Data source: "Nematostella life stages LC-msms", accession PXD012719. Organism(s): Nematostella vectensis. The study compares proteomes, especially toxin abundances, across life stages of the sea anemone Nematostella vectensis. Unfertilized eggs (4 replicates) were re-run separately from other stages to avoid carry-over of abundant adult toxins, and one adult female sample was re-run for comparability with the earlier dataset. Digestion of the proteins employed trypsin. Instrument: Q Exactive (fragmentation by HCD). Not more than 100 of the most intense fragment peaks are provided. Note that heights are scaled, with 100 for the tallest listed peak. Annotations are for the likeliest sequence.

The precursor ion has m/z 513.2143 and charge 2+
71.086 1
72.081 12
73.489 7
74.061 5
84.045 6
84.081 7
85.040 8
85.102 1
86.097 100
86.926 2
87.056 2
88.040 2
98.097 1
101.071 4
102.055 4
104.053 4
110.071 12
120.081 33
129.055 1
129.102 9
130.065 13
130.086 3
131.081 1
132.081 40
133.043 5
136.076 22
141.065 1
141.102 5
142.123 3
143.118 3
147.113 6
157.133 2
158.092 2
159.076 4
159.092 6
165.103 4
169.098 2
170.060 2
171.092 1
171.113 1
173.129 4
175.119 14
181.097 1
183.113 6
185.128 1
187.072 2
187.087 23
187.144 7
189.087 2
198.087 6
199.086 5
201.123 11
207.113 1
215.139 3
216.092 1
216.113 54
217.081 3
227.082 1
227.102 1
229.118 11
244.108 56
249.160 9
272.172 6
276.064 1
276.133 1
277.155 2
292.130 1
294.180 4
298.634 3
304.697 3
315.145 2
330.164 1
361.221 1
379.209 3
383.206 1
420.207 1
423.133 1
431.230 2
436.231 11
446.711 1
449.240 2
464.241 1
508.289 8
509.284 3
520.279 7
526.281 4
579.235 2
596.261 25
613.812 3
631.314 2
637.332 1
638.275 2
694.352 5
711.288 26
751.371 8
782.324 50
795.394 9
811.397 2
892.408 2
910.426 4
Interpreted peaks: 175.119 y1 +R | 379.209 y3 +GF | 436.231 y4 +G | 596.261 y5 +C[Carbamidomethyl] | 298.634 y5^2 | 711.288 y6 +D | 782.324 y7 +A | 244.108 b2 +GW | 315.145 b3 +A | 158.092 y1-NH3 | 579.235 y5-NH3 | 216.113 a2 | 88.040 imm. D | 120.081 imm. F | 133.043 imm. C(cam) | 159.092 imm. W
Ranking:
- GWADC[Carbamidomethyl]GGFR, probability 99%
PTMs: carbamidomethylation on C5
Chemical formula: C44H60N14O13S
Matched intensity: 37%
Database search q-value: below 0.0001
Source protein: N.vectensis toxin 4 (A0A5J6K6K4)
Neutral mass: 1024.414 Da
Stretches of unproven order: G1-W2, G7-F8